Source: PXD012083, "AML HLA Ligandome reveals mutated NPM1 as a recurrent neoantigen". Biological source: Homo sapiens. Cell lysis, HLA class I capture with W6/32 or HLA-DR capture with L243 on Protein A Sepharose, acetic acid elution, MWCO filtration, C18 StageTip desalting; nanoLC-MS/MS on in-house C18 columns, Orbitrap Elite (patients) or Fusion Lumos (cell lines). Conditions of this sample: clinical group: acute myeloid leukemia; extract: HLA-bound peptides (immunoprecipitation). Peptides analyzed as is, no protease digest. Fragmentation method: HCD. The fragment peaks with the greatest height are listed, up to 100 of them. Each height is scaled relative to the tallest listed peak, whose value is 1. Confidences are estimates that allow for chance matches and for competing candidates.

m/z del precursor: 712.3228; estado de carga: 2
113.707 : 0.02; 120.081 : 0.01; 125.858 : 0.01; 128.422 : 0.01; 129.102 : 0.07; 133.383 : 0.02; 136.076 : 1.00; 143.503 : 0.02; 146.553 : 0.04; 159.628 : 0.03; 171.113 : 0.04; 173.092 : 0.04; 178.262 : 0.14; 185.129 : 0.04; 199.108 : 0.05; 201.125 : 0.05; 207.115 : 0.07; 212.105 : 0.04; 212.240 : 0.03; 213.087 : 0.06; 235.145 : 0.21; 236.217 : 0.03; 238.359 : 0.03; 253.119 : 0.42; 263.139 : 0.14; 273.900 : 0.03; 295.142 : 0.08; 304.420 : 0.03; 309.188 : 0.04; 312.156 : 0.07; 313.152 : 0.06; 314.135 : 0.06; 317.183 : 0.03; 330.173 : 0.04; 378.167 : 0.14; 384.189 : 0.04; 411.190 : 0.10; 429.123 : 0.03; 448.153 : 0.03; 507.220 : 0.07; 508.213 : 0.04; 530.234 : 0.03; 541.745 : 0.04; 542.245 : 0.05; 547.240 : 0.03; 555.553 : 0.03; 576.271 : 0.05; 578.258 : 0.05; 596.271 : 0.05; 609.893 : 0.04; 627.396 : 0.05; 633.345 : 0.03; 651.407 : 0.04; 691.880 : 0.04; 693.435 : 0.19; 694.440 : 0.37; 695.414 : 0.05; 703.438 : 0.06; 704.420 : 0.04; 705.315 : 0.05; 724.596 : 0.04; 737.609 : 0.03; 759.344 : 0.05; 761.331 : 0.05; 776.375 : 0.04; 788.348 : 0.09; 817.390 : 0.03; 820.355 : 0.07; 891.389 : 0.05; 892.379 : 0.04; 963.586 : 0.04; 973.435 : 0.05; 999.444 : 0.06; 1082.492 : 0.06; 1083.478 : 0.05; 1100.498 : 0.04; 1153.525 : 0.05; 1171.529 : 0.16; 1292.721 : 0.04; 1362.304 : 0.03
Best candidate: YVDPTPDPNTAYA [0.99]
Modifications: none; Calculated monoisotopic mass: 1422.6303 Da; Intensity explained: 52%; Protein: Synaptogyrin-2 (SYNGR2, O43760)
Fragment annotation:
ion	m/z
Y immonium	136.076
internal PT-CO	171.113
internal TA	173.092
internal PT	199.108
internal PN	212.105
internal DP	213.087
a2	235.145
y2	253.119
b2	263.139
internal PNT-H2O	295.142
internal VDP	312.156
internal PNT	313.152
internal DPT	314.135
b3	378.167
internal PNTA	384.189
internal DPTP	411.190
b5	576.271
internal PDPNTA	596.271
b7	788.348
b9	999.444
b10	1100.498
b11-H2O	1153.525
b11	1171.529